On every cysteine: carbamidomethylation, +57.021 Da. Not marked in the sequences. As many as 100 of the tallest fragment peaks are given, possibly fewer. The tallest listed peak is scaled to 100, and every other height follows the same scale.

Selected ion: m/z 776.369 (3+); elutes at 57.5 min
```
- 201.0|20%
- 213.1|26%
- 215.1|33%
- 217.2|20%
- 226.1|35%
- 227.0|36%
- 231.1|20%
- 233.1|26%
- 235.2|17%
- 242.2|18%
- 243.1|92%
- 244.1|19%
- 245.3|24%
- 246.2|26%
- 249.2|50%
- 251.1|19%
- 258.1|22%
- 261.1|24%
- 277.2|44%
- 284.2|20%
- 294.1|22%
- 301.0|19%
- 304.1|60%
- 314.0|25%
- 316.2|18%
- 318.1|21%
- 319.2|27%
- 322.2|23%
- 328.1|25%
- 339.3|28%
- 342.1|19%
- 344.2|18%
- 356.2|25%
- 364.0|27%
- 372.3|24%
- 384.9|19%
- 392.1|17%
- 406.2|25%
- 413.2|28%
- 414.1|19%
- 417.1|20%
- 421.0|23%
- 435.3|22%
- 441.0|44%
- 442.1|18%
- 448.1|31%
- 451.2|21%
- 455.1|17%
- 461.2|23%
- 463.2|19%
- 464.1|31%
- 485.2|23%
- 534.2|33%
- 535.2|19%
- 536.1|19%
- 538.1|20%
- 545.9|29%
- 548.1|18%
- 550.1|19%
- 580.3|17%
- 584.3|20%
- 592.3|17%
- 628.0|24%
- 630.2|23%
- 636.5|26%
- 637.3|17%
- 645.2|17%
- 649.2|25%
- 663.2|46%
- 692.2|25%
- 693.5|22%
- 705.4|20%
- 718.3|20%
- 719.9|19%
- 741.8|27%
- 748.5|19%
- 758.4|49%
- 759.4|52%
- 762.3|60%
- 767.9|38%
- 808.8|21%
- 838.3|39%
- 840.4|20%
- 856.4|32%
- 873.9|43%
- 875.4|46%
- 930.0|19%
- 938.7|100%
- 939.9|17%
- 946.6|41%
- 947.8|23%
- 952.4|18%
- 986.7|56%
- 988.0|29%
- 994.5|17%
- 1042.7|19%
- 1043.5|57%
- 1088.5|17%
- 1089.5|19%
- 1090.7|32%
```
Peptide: NQLEMTEEDYKALIDIMDR
Certainty: firm, 99%
Also possible: none in contention
PTMs: none
Chemical formula: C98H159N25O36S2
Matched intensity: 22%
Bonds covered: 11 of 18
From protein: Sporulation-specific transcriptional regulator GerR (gerR, O34549)
Location: 155-173
Neutral mass: 2326.085 Da
Fragment matches:
mz,ion
421.0,y3
534.2,y4
649.2,y5
762.3,y6
875.4,y7
946.6,y8
856.4,y14^2
986.7,y16^2
1043.5,y17^2
243.1,b2
356.2,b3
485.2,b4
545.9,b9^2
215.1,a2
328.1,a3

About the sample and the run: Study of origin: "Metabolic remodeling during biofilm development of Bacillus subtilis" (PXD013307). Taxon: Bacillus subtilis subsp. subtilis NCIB 3610 = ATCC 6051 = DSM 10. Conditions of this sample: strain: NCIB 3610; material: pellicle biofilm cells; time: 32 h. For digestion, trypsin was used. Ion dissociation was performed by HCD. Low-resolution MS/MS; allow 0.5 m/z on fragment masses.